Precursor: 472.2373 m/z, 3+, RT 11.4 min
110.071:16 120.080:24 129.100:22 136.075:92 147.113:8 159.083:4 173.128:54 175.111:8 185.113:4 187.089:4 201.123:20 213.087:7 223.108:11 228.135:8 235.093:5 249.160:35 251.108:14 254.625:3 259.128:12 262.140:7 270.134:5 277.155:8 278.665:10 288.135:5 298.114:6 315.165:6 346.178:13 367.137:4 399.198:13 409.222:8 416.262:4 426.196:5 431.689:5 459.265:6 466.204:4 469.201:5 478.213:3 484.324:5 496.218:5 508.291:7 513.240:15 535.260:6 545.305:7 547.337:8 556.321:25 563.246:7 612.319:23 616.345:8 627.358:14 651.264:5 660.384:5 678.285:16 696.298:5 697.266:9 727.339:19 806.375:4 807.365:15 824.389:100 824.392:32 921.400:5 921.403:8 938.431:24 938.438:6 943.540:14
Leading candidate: IYSLNPDVNHDK
Match confidence: 99%
PTMs: none; Calculated monoisotopic mass: 1413.6888 Da; Precursor error: +0.9 ppm; Matched intensity: 62%; Backbone bonds with an ion: 8 of 11; Order not shown by the fragments: I1-Y2, S3-L4, D7-V8
Annotation:
110.071	imm(H)
129.100	y1-H2O
136.075	imm(Y)
147.113	y1
173.128	int. SL-CO
201.123	int. SL
213.087	int. PD
228.135	int. LN
249.160	a2
262.140	y2
277.155	b2
315.165	int. SLN
346.178	b3-H2O
367.137	int. NHD
399.198	y3
426.196	int. NPDV
459.265	b4-H2O
466.204	int. DVNH
496.218	y4-NH3
513.240	y4
678.285	int. PDVNHD
727.339	y6
806.375	y7-H2O
807.365	y7-NH3
824.389	y7
921.403	y8-NH3
938.431	y8

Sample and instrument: Digest: trypsin.